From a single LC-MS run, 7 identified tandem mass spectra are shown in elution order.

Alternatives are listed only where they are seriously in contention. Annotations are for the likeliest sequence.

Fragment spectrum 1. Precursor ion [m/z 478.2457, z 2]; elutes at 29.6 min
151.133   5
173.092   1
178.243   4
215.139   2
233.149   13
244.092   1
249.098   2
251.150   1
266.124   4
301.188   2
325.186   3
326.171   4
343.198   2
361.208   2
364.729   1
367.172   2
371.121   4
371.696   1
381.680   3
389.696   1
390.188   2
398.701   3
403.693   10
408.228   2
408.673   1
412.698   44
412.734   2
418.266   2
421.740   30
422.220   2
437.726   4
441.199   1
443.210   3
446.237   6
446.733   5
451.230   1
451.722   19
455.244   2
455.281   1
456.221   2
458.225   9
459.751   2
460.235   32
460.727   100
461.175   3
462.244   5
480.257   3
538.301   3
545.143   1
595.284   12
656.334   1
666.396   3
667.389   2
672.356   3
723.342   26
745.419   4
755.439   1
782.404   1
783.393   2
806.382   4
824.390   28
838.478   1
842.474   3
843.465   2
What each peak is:
  233.149 y2 +TL
  361.208 y3 +Q
  266.124 b2 +HQ
  367.172 b3 +T
  480.257 b4 +L
  595.284 b5 +D
  723.342 b6 +Q
  824.390 b7 +T
  412.698 b7++
  215.139 y2-H2O
  343.198 y3-H2O
  458.225 y4-H2O
  672.356 y6-H2O
  249.098 b2-NH3
  462.244 b4-H2O
  806.382 b7-H2O
  403.693 b7-H2O++
Suggested sequence: HQTLDQTL
Estimated probability: 0.99
Explained intensity: 38% | Source protein: Tropomyosin alpha-4 chain (TPM4, P67936)

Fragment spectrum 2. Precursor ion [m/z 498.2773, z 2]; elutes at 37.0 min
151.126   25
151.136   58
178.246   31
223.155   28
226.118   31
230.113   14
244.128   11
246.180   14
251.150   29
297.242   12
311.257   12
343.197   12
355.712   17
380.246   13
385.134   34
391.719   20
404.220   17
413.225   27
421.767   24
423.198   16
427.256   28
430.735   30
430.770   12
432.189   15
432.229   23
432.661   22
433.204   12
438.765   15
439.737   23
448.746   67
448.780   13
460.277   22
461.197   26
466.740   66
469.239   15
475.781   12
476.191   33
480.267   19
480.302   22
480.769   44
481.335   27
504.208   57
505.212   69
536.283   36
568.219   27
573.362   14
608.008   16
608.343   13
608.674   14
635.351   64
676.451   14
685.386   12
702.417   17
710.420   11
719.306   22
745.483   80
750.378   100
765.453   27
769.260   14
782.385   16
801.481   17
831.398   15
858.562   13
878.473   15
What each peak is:
  246.180 y2 +KV
  460.277 y4 +VD
  573.362 y5 +I
  710.420 y6 +H
  355.712 y6++
  413.225 y7++ +D
  423.198 b4
  536.283 b5 +I
  635.351 b6 +V
  750.378 b7 +D
  878.473 b8 +K
  439.737 b8++
  343.197 y3-H2O
  404.220 y7-H2O++
  430.735 b8-H2O++
Suggested sequence: GLDHIVDKV
Estimated probability: 0.99
Explained intensity: 25% | Source protein: Wings apart-like protein homolog (WAPL, Q7Z5K2)

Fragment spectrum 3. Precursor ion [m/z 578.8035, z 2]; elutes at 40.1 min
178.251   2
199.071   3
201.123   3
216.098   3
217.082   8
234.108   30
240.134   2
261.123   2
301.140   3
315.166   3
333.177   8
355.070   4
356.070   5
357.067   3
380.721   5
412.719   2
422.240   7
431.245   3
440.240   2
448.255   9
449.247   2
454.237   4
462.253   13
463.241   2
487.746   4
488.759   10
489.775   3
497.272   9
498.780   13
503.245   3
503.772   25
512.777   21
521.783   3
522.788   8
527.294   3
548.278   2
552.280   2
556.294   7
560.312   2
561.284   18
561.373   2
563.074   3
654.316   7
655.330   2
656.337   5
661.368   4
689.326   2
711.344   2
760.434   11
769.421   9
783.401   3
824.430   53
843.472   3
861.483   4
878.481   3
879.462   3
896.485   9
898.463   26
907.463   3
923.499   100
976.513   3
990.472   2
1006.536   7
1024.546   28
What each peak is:
  234.108 y2 +TN
  783.401 y7
  896.485 y8 +I
  497.272 y9++ +P
  261.123 b2 +YP
  503.245 b4 +IE
  923.499 b8
  462.253 b8++
  1024.546 b9 +T
  512.777 b9++
  216.098 y2-H2O
  217.082 y2-NH3
  878.481 y8-H2O
  879.462 y8-NH3
  976.513 y9-NH3
  488.759 y9-NH3++
  1006.536 b9-H2O
  503.772 b9-H2O++
Suggested sequence: YPIEHGIITN
Estimated probability: 0.95
Explained intensity: 50%
Probable second peptide in the scan: RLQEELEKL (2+), giving b4 527.294, b5 656.337, b6 769.421, b7 898.463

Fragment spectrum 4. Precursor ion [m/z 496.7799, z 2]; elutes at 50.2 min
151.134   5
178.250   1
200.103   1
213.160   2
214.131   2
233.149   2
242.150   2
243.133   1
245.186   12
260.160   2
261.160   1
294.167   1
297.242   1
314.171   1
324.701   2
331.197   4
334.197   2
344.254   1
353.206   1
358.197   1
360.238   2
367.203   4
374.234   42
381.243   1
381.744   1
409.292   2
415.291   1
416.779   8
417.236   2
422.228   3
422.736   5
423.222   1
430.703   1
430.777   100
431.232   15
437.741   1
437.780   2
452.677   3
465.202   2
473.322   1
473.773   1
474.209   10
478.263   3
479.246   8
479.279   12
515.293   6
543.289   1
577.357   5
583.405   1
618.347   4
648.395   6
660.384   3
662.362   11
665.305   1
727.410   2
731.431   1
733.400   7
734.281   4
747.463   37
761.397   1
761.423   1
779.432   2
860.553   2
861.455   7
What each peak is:
  260.160 y2 +QL
  331.197 y3 +A
  478.263 y4 +F
  515.293 b5
  662.362 b6 +F
  733.400 b7 +A
  367.203 b7++
  861.455 b8 +Q
  431.232 b8++
  242.150 y2-H2O
  243.133 y2-NH3
  314.171 y3-NH3
  358.197 b7-H2O++
  422.228 b8-H2O++
Suggested sequence: SRSALFAQL
Estimated probability: 0.99
Explained intensity: 18% | Source protein: Adenylyl cyclase-associated protein 2 (CAP2, P40123)
Probable second peptide in the scan: HRALVAVLL (2+), giving y2 245.186, b2 294.167, y3 344.254, y4 415.291, b5 577.357, b6 648.395, b7 747.463

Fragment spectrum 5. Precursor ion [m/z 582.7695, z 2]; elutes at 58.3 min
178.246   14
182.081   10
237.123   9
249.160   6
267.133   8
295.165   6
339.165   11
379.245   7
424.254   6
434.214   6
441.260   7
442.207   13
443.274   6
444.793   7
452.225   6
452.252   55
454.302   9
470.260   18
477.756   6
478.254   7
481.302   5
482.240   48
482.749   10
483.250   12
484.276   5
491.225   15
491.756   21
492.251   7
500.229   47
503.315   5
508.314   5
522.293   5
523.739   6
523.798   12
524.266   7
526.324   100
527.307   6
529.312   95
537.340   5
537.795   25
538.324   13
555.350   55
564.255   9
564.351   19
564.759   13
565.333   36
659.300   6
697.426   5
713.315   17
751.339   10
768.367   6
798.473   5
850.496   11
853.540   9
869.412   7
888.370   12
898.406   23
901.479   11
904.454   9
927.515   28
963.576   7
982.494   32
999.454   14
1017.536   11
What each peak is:
  267.133 y2 +TF
  713.315 y6
  452.225 b4
  751.339 b7 +PSD
  898.406 b8 +F
  999.454 b9 +T
  500.229 b9++
  434.214 b4-H2O
  491.225 b9-H2O++
Suggested sequence: NHSLPSDFTF
Estimated probability: 0.90
Explained intensity: 14% | Source protein: Serine/threonine-protein kinase 38 (STK38, Q15208)

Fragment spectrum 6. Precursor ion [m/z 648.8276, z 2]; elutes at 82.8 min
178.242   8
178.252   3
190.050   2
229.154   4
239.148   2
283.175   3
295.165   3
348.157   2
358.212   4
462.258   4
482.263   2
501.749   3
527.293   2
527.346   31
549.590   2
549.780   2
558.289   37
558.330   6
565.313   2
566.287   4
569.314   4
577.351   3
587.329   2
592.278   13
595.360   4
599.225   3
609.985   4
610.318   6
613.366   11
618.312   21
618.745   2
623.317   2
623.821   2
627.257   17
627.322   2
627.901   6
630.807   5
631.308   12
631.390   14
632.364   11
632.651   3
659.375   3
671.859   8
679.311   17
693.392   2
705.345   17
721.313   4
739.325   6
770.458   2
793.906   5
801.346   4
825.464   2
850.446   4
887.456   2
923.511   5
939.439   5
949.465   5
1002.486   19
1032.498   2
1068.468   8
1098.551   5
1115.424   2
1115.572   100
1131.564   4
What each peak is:
  295.165 y2 +LY
  739.325 y6
  939.439 y8 +SL
  358.212 b3 +LPF
  558.330 b5 +SL
  659.375 b6 +T
  887.456 b8 +NN
  1002.486 b9 +D
  1115.572 b10 +L
  721.313 y6-H2O
  1098.551 b10-NH3
Suggested sequence: LPFSLTNNDLY
Estimated probability: 0.99
Explained intensity: 31% | Source protein: Zinc finger CCHC-type and RNA-binding motif-containing protein 1 (ZCRB1, Q8TBF4)
Probable second peptide in the scan: SLM(ox)PFSPYEPL (2+), giving y2 229.154, b3 348.157, b5 592.278, y5 618.312, b6 679.311, y6 705.345, y8 949.465, b9 1068.468

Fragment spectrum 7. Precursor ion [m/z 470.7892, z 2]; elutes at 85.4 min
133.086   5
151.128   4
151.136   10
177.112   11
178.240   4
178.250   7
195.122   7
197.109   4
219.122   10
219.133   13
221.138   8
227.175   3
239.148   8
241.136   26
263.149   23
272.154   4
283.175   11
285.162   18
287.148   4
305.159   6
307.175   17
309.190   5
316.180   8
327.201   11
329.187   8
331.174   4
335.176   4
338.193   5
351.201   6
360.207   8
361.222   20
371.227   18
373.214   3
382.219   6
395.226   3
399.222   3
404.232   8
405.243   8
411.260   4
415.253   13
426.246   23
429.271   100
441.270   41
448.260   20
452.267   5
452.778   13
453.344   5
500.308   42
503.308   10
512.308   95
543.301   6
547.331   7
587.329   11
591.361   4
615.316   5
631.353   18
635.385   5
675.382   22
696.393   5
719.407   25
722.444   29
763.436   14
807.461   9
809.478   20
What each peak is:
  219.133 y2 +SL
  429.271 y4 +PL
  500.308 y5 +A
  227.175 b2 +LL
  441.270 b4 +DV
  512.308 b5 +A
  722.444 b7 +PL
  809.478 b8 +S
  411.260 y4-H2O
  696.393 y7-H2O
  399.222 LDVA internal
Suggested sequence: LLDVAPLSL
Estimated probability: 0.99
Explained intensity: 40%

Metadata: The biological source of the sample is Homo sapiens. Immunopeptidome study searching for HLA class I ligands derived from upstream open reading frames (uORFs) in malignant and benign tissues to find tumor-associated antigens. This deposit holds only benign CD34-enriched hematopoietic progenitor cells from five donors, each measured in 3 to 5 technical replicate injections. Recorded for this sample: material: CD34-enriched hematopoietic progenitor cells from mobilized blood; clinical group: benign (no hematological malignancy); extract: HLA class I peptides (W6/32 immunoaffinity); method: nano-LC-MS/MS, Orbitrap Fusion Lumos, CID, positive. Keep in mind that nobody digested this sample with a protease before measuring it. Fragmentation was done with CID.